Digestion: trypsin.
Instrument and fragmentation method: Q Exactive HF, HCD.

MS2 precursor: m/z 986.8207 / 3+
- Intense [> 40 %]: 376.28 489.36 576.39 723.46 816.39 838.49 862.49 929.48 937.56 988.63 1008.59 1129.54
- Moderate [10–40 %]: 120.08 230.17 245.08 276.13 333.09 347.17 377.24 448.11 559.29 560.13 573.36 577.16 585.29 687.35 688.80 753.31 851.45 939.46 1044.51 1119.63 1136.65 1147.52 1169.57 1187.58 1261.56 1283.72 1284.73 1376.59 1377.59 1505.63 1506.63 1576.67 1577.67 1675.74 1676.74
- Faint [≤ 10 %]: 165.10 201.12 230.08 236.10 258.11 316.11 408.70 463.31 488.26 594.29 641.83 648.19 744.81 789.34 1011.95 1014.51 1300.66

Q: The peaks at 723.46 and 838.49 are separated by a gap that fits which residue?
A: Gap 115.03: aspartate (D), residue mass 115.03.

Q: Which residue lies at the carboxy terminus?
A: K (lysine).

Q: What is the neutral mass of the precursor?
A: Taking the proton mass 1.00728 off the m/z and then multiplying by 3 gives 2957.440 Da.

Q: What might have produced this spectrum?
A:
- (tmt)-EEAQEIDCNDEAVFQAVDFSLK(tmt) (prob. 99%)

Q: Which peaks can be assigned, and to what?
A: 376.28 y1, 489.36 y2, 576.39 y3, 723.46 y4, 838.49 y5, 937.56 y6, 1008.59 y7, 1136.65 y8, 1283.72 y9, 488.26 b2, 559.29 b3, 687.35 b4, 816.39 b5, 929.48 b6, 1044.51 b7, 1147.52 b8, 1261.56 b9, 1376.59 b10, 1505.63 b11, 1576.67 b12, 1675.74 b13, 1119.63 y8-17, 201.12 int. SL, 230.08 int. ND, 245.08 int. DE, 258.11 int. QE, 276.13 int. FQ, 316.11 int. DEA, 333.09 int. DCN, 347.17 int. FQA, 448.11 int. DCND, 120.08 immonium F, 230.17 cleaved tag, 1284.73 y9 isotope, 1377.59 b10 isotope, 1506.63 b11 isotope, 1577.67 b12 isotope, 1676.74 b13 isotope

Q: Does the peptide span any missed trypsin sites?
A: No missed cleavages.

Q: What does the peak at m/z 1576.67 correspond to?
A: m/z 1576.67 is b12: the first 12 residues (EEAQEIDCNDEA), charge 1+.

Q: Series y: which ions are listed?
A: y1, y2, y3, y4, y5, y6, y7, y8 and y9.

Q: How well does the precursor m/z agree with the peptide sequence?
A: The calculated m/z equals 986.8196; accordingly, the error equals +1.1 ppm.